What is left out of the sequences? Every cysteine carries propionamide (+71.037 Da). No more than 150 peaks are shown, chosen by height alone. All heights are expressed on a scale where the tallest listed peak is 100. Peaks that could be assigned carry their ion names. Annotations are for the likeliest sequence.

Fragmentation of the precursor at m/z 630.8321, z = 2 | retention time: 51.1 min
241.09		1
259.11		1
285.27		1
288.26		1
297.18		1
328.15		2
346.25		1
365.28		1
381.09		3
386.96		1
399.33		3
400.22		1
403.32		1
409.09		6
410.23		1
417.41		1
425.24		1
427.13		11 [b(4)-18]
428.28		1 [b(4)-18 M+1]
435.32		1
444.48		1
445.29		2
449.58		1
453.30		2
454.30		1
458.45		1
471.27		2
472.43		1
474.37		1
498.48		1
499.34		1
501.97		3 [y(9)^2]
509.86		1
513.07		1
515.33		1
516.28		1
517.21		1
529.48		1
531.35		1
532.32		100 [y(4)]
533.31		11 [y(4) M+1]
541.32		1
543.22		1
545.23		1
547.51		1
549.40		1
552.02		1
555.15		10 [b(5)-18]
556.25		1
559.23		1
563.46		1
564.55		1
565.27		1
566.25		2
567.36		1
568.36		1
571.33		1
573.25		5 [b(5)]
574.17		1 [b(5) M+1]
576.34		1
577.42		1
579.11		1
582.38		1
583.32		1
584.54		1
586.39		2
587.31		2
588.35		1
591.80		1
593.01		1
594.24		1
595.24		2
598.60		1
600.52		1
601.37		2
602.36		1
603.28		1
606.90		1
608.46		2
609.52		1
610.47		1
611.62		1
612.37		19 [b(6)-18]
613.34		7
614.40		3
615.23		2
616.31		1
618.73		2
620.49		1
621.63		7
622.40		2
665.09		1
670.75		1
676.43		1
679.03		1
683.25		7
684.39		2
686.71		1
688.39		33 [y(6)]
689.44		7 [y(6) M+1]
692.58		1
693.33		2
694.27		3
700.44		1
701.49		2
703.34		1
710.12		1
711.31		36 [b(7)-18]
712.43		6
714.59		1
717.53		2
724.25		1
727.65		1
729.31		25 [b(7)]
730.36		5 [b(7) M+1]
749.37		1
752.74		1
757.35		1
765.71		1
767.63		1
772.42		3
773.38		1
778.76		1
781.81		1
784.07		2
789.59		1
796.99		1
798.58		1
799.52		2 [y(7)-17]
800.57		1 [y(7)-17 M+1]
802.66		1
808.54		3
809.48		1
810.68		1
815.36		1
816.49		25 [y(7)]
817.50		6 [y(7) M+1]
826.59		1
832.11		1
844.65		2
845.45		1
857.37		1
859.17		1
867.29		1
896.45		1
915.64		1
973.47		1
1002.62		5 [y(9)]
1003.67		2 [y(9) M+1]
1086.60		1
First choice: EESVQGVPFLR [firm]
Modified residues: none | Elemental formula: C56H89N15O18 | Monoisotopic mass: 1259.6510 Da | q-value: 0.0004 | Measured neutral mass: 1259.650 Da

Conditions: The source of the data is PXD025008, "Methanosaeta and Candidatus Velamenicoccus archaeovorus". Sample details: run type: fraction series; organism: Methanosaeta and Candidatus Velamenicoccus archaeovorus (enrichment culture); material: cells; medium: methanogenic medium with limonene as carbon source; fraction: gel slice 01. The digest was prepared with trypsin. Acquisition: CID on LTQ Orbitrap Velos. Low-resolution MS/MS; allow 0.5 m/z on fragment masses.